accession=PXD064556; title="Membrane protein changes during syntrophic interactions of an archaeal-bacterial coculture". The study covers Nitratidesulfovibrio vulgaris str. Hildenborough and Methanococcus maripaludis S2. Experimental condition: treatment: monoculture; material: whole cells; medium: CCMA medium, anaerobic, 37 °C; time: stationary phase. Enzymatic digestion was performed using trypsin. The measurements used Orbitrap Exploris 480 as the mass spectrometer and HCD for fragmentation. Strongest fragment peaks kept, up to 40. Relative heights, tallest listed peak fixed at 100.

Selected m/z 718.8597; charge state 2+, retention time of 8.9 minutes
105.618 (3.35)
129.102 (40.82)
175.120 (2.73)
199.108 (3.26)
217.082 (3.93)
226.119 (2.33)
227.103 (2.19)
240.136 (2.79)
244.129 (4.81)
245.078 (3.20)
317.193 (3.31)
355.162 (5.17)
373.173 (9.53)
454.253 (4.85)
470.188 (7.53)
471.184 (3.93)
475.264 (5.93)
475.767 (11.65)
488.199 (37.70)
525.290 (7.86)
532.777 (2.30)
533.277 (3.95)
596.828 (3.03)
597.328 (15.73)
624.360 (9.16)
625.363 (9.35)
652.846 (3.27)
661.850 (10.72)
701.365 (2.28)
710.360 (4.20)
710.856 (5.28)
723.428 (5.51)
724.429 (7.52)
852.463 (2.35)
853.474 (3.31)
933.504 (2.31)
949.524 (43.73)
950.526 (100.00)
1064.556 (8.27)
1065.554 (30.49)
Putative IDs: {"DEKDPEVVAHAAR": "very high, 99%"}
Modifications: none; Explained intensity: 38%; Bond coverage: 10 of 12; Source protein: 2-amino-3,7-dideoxy-D-threo-hept-6-ulosonate synthase (aroA', Q6LZE3); Position in protein: 161-173; Precursor neutral mass: 1435.705 Da
Peak annotations: 949.524 is y9, 488.199 is b4, 373.173 is b3, 624.360 is y6, 1064.556 is y10, 525.290 is y5, 470.188 is b4-H2O, 475.264 is y9++, 723.428 is y7, 355.162 is b3-H2O, 454.253 is y4, 217.082 is a2, 317.193 is y3, 245.078 is b2, 596.828 is y11++, 175.120 is y1, 852.463 is y8, 532.777 is y10++